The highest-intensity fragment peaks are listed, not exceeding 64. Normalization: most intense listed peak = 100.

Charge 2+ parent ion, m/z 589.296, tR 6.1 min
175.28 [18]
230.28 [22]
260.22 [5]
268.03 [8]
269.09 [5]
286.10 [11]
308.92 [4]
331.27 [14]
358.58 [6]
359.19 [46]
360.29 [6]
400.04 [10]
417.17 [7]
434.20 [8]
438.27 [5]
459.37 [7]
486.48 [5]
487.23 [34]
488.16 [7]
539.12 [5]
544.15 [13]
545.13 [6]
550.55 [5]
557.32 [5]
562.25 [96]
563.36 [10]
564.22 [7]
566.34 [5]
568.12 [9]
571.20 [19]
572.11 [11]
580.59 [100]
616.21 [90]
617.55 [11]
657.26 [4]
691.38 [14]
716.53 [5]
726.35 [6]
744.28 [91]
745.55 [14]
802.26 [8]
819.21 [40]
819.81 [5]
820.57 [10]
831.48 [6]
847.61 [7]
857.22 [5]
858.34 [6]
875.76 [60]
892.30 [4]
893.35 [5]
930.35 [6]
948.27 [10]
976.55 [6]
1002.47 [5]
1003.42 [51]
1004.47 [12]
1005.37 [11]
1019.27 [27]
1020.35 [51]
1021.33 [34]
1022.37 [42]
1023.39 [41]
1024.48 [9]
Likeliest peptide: [TMT6plex]-EQEQMQR
Estimated confidence: 99%
Modified residues: a TMT 6/10/11-plex tag on the N-terminus; Matched intensity: 57%; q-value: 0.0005; Measured neutral mass: 1176.577 Da; Order not fixed by the main ion series: M5-Q6
Assigned peaks: y1 175.28, y2-NH3 286.10, a1 331.27, b1 359.19, b1 M+1 360.29, y3-NH3 417.17, y3 434.20, a2 459.37, b2 487.23, b2 M+1 488.16, y4 562.25, y4 M+1 563.36, parent-H2O(2+) 580.59, b3 616.21, y5 691.38, b4-H2O 726.35, b4 744.28, y6-NH3 802.26, y6 819.21, b5-H2O 857.22, b5-NH3 858.34, b6 1003.42, b6 M+1 1004.47

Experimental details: Organisms in this study: Homo sapiens and Mus musculus. Proteolysis was carried out with trypsin. The fragmentation method was CID. MS2 resolution: low (0.5 m/z tolerance).